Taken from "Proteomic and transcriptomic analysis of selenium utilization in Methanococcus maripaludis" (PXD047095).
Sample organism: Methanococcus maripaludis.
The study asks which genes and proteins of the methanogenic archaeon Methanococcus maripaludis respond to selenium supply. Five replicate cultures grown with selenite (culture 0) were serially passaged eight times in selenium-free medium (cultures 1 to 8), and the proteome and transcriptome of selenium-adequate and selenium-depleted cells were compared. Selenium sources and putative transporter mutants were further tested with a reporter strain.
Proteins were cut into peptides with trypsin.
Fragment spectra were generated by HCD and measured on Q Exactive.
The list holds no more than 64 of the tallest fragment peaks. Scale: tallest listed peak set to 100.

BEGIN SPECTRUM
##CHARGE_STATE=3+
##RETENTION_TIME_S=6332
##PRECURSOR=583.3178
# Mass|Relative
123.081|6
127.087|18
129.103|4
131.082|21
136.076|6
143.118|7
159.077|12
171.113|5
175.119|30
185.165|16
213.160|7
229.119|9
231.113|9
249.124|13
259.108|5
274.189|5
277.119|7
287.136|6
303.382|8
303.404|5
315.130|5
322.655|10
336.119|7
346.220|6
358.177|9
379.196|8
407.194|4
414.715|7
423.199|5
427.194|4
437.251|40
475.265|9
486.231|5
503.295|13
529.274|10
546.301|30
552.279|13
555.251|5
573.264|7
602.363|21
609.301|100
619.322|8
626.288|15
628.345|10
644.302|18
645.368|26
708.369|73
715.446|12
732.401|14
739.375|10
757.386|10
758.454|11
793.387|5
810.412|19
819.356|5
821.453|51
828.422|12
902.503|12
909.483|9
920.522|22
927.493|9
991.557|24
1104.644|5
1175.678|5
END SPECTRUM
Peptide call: SAGGTAQALAVLVGDYVR (almost certain)
Modifications: none; Matched intensity: 63%; From protein: DNA polymerase II large subunit (polC, Q6M191); Species: Methanococcus maripaludis; Neutral mass: 1746.932 Da
Assigned peaks: y5 (609.301), y6 (708.369), y7 (821.453), y3 (437.251), y1 (175.119), y9 (991.557), y8 (920.522), a2 (131.082), b10-H2O (810.412), b8 (644.302), internal VL-CO (185.165), b8-H2O (626.288), y4 (552.279), b2 (159.077), b10 (828.422), b9 (757.386), b9-H2O (739.375), b11 (927.493), b11-H2O (909.483), internal GDY (336.119), internal VL (213.160), internal AV-CO (143.118), b7 (573.264), internal AGGT (287.136), imm Y (136.076), b7-H2O (555.251), internal AV (171.113), y2 (274.189), y11 (1175.678), y10 (1104.644), b6-H2O (427.194)